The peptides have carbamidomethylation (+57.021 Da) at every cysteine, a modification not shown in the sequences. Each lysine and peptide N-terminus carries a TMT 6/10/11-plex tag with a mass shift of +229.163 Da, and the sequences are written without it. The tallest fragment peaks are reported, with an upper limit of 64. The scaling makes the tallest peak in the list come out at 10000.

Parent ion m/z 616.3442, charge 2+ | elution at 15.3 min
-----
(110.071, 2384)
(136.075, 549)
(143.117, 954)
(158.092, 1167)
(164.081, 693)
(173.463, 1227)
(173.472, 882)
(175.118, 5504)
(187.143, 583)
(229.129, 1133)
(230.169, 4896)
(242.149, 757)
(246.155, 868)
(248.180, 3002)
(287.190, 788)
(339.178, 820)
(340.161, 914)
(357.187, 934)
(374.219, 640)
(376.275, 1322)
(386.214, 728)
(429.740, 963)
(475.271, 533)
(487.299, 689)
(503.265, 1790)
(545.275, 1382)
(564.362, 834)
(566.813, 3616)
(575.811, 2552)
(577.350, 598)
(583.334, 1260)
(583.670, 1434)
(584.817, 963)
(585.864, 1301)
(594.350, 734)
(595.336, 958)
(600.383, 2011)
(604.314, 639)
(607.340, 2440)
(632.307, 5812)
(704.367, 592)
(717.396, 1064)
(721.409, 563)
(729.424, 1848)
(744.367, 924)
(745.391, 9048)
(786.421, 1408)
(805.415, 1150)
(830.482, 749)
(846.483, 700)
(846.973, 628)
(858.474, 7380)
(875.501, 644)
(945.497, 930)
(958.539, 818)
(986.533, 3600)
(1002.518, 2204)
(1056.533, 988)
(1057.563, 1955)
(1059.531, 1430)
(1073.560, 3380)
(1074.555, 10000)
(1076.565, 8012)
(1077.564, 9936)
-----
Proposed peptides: {"GSEELLQAR": "almost certain, 99%"}
Modifications: only the fixed ones | Elemental formula: C49[13C]4H91N14[15N]O18 | Monoisotopic mass: 1230.6771 Da | Intensity explained: 44% | Species: Chaetomium thermophilum | Precursor neutral mass: 1230.674 Da | Residues whose order the peaks leave open: none
Fragment ions:
| m/z | ion |
|---|---|
| 175.12 | y1 |
| 246.16 | y2 |
| 487.30 | y4 |
| 600.38 | y5 |
| 729.42 | y6 |
| 429.74 | y7 2+ |
| 945.50 | y8 |
| 287.19 | b1 |
| 374.22 | b2 |
| 503.27 | b3 |
| 632.31 | b4 |
| 745.39 | b5 |
| 858.47 | b6 |
| 986.53 | b7 |
| 1057.56 | b8 |
| 158.09 | y1-NH3 |
| 229.13 | y2-NH3 |
| 357.19 | y3-NH3 |
| 475.27 | a3 |
| 604.31 | a4 |
| 717.40 | a5 |
| 830.48 | a6 |
| 958.54 | a7 |
| 607.34 | parent-H2O 2+ |
| 230.17 | tag ion |

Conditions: Taxonomy: Thermochaetoides thermophila. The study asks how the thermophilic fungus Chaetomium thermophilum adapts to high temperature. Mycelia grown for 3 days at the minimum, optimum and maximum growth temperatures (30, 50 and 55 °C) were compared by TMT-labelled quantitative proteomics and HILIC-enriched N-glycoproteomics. Recorded for this sample: strain: CGMCC 3.17990; material: mycelium; medium: CCM medium; time: 3 days growth; temperature: 30, 50 and 55 °C mixed in one TMT set; fraction: 8. Proteins were subjected to digestion with trypsin. Precursors were fragmented using HCD; instrument: Q Exactive Plus.